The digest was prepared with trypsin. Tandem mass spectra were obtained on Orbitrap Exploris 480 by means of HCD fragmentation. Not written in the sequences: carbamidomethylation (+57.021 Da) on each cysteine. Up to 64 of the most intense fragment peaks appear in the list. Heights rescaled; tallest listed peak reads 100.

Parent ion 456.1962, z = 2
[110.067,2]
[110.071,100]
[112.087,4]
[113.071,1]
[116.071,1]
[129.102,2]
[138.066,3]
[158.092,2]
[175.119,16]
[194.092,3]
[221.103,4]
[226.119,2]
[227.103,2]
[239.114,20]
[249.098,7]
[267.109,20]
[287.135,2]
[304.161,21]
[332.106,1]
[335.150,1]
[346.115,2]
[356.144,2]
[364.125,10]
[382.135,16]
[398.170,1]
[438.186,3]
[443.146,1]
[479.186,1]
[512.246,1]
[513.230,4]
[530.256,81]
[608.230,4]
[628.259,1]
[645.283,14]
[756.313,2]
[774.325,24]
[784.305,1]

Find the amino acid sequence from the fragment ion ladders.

Neutral mass 910.378 Da (precursor m/z 456.1962, 2+).

y ladder, read from the C-terminal end, beginning with water plus a proton (19.018):
y1 175.119: +156.101 = R
y2 304.161: +129.042 = E
y4 530.256: +226.095 = possibly E + P (order not shown)
y5 645.283: +115.027 = D
y6 774.325: +129.042 = E
End of the y ladder to MH+: 137.06 = H

b ladder as read from the N-terminus, with a proton (1.007) as the base:
b2 267.109: +266.102 = possibly E + H (order not shown)
b3 382.135: +115.026 = D
b4 479.186: +97.051 = P
b5 608.230: +129.044 = E
The whole peptide (MH+ - H2O) lies 285.14 above the last b ion, matching possibly E + R, or V + W (order not shown)

The matched sequence, HEDPEER, has a theoretical mass of 910.378 Da.

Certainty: 99%
Peak assignments:
ion	m/z
imm H	110.071
imm R-NH3	112.087
y1-NH3	158.092
y1	175.119
internal PE	227.103
a2	239.114
b2-H2O	249.098
b2	267.109
y2-NH3	287.135
y2	304.161
internal PEE	356.144
b3-H2O	364.125
b3	382.135
b4	479.186
y4-H2O	512.246
y4-NH3	513.230
y4	530.256
b5	608.230
y5-NH3	628.259
y5	645.283
y6-H2O	756.313
y6	774.325